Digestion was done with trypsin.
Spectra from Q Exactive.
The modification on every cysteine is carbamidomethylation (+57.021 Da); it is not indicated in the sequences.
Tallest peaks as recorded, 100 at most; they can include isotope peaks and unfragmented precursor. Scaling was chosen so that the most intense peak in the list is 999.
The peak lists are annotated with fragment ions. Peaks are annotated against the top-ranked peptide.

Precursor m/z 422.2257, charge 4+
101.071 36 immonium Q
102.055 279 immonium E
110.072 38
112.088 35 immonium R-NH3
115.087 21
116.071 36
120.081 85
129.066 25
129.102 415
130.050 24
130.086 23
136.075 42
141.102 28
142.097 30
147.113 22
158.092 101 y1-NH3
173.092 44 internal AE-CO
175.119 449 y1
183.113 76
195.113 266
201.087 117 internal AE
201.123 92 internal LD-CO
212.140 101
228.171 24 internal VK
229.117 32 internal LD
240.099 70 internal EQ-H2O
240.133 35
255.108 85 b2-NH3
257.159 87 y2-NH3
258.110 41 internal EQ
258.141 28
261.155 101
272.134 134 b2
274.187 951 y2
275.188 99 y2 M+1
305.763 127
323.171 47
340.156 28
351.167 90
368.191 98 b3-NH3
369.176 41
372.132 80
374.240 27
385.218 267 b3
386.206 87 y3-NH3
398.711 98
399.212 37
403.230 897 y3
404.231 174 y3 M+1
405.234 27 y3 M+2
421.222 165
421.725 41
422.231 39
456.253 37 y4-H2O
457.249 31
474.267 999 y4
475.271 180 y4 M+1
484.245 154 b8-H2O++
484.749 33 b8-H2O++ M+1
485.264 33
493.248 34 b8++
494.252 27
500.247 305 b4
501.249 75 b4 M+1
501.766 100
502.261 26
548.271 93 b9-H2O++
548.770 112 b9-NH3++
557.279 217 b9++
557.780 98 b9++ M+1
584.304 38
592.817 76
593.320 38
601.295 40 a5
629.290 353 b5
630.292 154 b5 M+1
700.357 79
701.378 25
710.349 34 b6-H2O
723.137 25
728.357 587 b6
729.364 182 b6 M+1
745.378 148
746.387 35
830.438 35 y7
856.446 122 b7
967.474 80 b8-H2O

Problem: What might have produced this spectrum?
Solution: DRLDEVKEQVAEVR
Confidence: high, 99%

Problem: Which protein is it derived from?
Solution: Apolipoprotein E (APOE, P02649), residues 245 to 258.

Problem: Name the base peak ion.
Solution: The signal at m/z 474.267 is annotated y4: the last 4 residues (AEVR), charge 1+.

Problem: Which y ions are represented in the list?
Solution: y1, y2, y3, y4 and y7.